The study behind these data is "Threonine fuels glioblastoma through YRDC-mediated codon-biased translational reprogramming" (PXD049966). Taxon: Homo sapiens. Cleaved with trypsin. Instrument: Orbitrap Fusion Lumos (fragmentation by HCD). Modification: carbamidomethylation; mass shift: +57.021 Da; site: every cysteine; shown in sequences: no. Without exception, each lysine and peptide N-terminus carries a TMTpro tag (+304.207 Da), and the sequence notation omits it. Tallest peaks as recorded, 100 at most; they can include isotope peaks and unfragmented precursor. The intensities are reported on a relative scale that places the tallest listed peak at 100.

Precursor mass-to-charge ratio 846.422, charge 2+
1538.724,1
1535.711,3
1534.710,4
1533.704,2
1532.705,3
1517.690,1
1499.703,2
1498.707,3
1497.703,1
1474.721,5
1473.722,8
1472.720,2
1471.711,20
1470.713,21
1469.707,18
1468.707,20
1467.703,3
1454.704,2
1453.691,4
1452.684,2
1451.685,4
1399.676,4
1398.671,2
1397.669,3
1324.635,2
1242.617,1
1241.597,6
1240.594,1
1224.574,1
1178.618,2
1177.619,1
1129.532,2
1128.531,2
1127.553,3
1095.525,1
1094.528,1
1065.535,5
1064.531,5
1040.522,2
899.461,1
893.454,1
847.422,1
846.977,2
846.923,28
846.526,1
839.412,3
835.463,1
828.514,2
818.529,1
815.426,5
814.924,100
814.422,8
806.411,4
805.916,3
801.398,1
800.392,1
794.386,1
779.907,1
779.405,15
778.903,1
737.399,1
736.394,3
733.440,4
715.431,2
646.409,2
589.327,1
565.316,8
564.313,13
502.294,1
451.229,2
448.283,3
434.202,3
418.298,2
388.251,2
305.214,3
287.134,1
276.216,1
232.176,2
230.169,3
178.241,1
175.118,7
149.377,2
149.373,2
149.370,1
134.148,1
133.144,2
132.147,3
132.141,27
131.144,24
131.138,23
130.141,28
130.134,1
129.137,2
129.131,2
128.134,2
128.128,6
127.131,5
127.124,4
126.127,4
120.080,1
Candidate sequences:
1) M(ox)NSFVNDIFER [90%]
Mods: oxidation on M1 | Formula: C68[13C]7H115N17[15N]2O23S | Monoisotopic mass: 1690.8309 Da | Share of listed intensity explained: 37% | Bonds covered: 6 of 10 | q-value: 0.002 | Precursor neutral mass: 1690.829 Da | Specificity: one end was not made by the enzyme
Explained peaks: y1 175.118; y3 451.229; y4 564.313; y10 1240.594; b4 800.392; b5 899.461; b7 1128.531; y2-NH3 287.134; y3-NH3 434.202; b2-CH4SO 502.294; b3-CH4SO 589.327; b4-CH4SO 736.394; b5-CH4SO 835.463; b7-CH4SO 1064.531; b8-CH4SO 1177.619; precursor-CH4SO²⁺ 814.422; immonium F 120.080; cleaved tag 305.214; tag reporter 126.127; tag reporter 127.124; tag reporter 127.131; tag reporter 128.128; tag reporter 128.134; tag reporter 129.131; tag reporter 129.137; tag reporter 130.134; tag reporter 130.141; tag reporter 131.138; tag reporter 131.144; tag reporter 132.141; tag reporter 132.147; tag reporter 133.144; tag reporter 134.148; y4 M+1 565.316; b4-CH4SO M+1 737.399; b4 M+1 801.398; b7-CH4SO M+1 1065.535; b7 M+1 1129.532